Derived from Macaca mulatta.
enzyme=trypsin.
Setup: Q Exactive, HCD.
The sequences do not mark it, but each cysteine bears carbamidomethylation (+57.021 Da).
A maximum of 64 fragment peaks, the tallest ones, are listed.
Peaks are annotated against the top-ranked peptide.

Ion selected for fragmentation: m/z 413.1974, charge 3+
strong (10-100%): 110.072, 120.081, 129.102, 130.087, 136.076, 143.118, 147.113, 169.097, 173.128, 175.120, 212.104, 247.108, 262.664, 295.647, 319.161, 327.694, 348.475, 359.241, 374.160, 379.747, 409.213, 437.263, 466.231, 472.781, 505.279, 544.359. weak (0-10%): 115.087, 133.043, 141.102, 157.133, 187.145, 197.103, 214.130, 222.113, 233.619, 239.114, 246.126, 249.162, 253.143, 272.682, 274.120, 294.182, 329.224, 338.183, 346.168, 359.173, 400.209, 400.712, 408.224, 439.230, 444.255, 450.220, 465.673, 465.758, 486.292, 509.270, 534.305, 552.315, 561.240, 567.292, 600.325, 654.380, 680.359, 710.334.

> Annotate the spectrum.
147.113 y1 +K
294.182 y2 +F
408.224 y3 +N
505.279 y4 +P
253.143 y4^2
214.130 b2 +GR
374.160 b3 +C
129.102 y1-H2O
130.087 y1-NH3
197.103 b2-NH3
346.168 a3
359.173 internal PNF
120.081 F immonium
133.043 C(cam) immonium

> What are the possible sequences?
GRCPFDPNFK, 99%